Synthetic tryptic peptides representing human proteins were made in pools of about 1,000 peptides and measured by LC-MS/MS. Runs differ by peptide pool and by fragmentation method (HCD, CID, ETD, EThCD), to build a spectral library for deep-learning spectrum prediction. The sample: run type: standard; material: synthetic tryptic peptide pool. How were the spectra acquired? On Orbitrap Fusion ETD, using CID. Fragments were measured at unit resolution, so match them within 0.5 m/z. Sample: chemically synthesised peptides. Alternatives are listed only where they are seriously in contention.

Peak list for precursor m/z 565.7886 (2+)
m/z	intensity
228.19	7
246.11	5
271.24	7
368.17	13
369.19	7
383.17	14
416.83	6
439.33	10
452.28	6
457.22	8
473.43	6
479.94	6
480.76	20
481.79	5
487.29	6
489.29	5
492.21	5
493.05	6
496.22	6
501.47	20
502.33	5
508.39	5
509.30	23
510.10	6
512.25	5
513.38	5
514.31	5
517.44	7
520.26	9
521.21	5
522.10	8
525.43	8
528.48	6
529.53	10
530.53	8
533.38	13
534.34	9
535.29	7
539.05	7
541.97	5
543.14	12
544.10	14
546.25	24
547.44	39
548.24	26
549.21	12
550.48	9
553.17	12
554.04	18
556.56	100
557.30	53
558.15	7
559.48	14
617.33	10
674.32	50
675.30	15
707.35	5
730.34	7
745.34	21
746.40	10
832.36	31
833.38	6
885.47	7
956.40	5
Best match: LGGASAGAYHAR [0.99]
PTMs: none
Precursor error: -0.2 ppm
Backbone bonds with an ion: 11 of 11
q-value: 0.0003
Specificity: one end was not made by the enzyme
Order taken from the database: none
Labelled peaks:
228.19	7	?
246.11	5	y2
271.24	7	a4
368.17	13	b5-18
369.19	7	?
383.17	14	y3
416.83	6	y8^2+
439.33	10	?
452.28	6	y9^2+
457.22	8	b6
473.43	6	?
479.94	6	?
480.76	20	y10^2+
481.79	5	?
487.29	6	?
489.29	5	?
492.21	5	?
493.05	6	?
496.22	6	b7-18
501.47	20	?
502.33	5	?
508.39	5	?
509.30	23	y11^2+
510.10	6	?
512.25	5	?
513.38	5	?
514.31	5	b7
517.44	7	?
520.26	9	?
521.21	5	?
522.10	8	?
525.43	8	?
528.48	6	?
529.53	10	?
530.53	8	?
533.38	13	?
534.34	9	?
535.29	7	?
539.05	7	?
541.97	5	?
543.14	12	?
544.10	14	?
546.25	24	y4
547.44	39	?
548.24	26	?
549.21	12	?
550.48	9	?
553.17	12	?
554.04	18	?
556.56	100	precursor-18^2+
557.30	53	?
558.15	7	?
559.48	14	?
617.33	10	y5
674.32	50	y6
675.30	15	y6 iso1
707.35	5	?
730.34	7	b9-18
745.34	21	y7
746.40	10	y7 iso1
832.36	31	y8
833.38	6	y8 iso1
885.47	7	?
956.40	5	b11